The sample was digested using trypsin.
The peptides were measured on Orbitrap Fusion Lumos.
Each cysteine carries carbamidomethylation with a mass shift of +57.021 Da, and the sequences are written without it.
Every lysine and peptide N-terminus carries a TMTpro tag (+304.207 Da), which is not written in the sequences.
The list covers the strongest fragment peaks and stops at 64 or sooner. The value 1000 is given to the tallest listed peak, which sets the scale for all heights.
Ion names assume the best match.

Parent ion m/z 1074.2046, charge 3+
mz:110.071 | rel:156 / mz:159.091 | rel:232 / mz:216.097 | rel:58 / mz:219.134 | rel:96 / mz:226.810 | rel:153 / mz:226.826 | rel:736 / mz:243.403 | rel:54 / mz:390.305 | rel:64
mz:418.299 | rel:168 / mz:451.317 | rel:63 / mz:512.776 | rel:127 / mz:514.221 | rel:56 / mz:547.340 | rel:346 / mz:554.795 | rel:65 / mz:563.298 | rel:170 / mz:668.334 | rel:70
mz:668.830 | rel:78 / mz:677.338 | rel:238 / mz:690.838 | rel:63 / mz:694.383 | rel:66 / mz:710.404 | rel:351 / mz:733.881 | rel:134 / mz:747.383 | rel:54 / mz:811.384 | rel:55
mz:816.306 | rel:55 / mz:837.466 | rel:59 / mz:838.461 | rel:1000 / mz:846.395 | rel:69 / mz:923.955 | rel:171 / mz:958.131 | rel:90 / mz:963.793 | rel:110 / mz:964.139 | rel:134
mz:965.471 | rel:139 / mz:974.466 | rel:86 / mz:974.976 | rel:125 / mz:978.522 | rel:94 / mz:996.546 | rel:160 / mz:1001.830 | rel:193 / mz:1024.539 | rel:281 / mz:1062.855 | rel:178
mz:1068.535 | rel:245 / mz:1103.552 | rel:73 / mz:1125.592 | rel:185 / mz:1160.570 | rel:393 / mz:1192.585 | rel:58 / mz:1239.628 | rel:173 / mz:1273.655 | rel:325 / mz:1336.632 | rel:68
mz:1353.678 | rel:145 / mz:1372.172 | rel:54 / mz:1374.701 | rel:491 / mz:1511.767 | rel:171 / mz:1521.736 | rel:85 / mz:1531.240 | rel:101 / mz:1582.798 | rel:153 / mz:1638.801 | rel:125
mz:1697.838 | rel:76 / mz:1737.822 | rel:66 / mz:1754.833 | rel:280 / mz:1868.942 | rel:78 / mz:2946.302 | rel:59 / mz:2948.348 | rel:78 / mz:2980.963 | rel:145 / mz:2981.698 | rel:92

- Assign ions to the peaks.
  219.134 is y2 +SL, 846.395 is y8, 1103.552 is y10 +TR, 1160.570 is y11 +G, 1273.655 is y12 +I, 1374.701 is y13 +T, 1511.767 is y14 +H, 1582.798 is y15 +A, 1697.838 is y16 +D, 1754.833 is y17 +G, 418.299 is b1 +L, 547.340 is b2 +E, 710.404 is b3 +Y, 838.461 is b4 +Q, 1024.539 is b5 +W, 1125.592 is b6 +T, 1239.628 is b7 +N, 1353.678 is b8 +N, 1638.801 is b11 +IGD, 923.955 is b13^2 +AH, 974.466 is b14^2 +T, 747.383 is y14-H2O^2, 1737.822 is y17-NH3, 1336.632 is b8-NH3, 965.471 is b14-H2O^2, 390.305 is a1, 996.546 is a5, 1068.535 is prec-NH3^3, 216.097 is internal-TN, 110.071 is immonium H, 159.091 is immonium W, 974.976 is b14^2+i

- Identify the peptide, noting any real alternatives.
  LEYQWTNNIGDAHTIGTRPDNGMLSL, probability 99%

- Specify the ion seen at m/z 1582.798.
  The ion at m/z 1582.798 is y15, corresponding to the last 15 residues (AHTIGTRPDNGMLSL), charge 1+.

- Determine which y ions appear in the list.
  y2, y8, y10, y11, y12, y13, y14, y15, y16 and y17.

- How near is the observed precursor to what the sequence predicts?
  The calculated m/z comes out at 1074.2054, for an error of -0.7 ppm.

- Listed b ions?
  b1, b2, b3, b4, b5, b6, b7, b8, b11, b13 and b14.